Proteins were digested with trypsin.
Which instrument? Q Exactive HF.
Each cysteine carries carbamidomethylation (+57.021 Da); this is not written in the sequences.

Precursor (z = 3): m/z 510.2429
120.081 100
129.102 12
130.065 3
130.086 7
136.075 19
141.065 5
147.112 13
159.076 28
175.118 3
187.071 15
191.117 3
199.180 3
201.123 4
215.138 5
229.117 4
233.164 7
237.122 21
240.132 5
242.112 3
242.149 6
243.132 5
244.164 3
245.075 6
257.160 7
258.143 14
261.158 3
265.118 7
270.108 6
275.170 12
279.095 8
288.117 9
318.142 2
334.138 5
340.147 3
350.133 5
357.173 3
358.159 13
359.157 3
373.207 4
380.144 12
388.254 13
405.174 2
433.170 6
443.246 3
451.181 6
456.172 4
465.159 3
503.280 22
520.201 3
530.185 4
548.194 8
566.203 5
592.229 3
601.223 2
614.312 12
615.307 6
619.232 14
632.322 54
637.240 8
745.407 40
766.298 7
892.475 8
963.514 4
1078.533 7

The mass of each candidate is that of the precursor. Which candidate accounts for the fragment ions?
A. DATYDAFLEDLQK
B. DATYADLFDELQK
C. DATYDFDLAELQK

Candidate A.

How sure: 99%
Peak identities: 120.08 is immonium F, 129.10 is y1-H2O, 130.09 is y1-NH3, 136.08 is immonium Y, 147.11 is y1, 159.08 is a2, 187.07 is b2, 201.12 is internal DL-CO, 215.14 is internal LE-CO, 229.12 is internal DL, 233.16 is internal FL-CO, 237.12 is internal TY-CO, 242.15 is internal LQ, 243.13 is internal LE, 245.08 is internal ED, 257.16 is y2-H2O, 258.14 is y2-NH3, 261.16 is internal FL, 265.12 is internal TY, 270.11 is b3-H2O, 275.17 is y2, 279.10 is internal YD, 288.12 is b3, 334.14 is internal DAF, 340.15 is internal LED-H2O, 350.13 is internal YDA, 357.17 is internal DLQ, 358.16 is internal LED, 373.21 is y6^2, 380.14 is internal TYD, 388.25 is y3, 433.17 is b4-H2O, 451.18 is b4, 503.28 is y4, 548.19 is b5-H2O, 566.20 is b5, 614.31 is y5-H2O, 619.23 is b6-H2O, 632.32 is y5, 637.24 is b6, 745.41 is y6, 766.30 is b7-H2O, 892.48 is y7, 963.51 is y8, 1078.53 is y9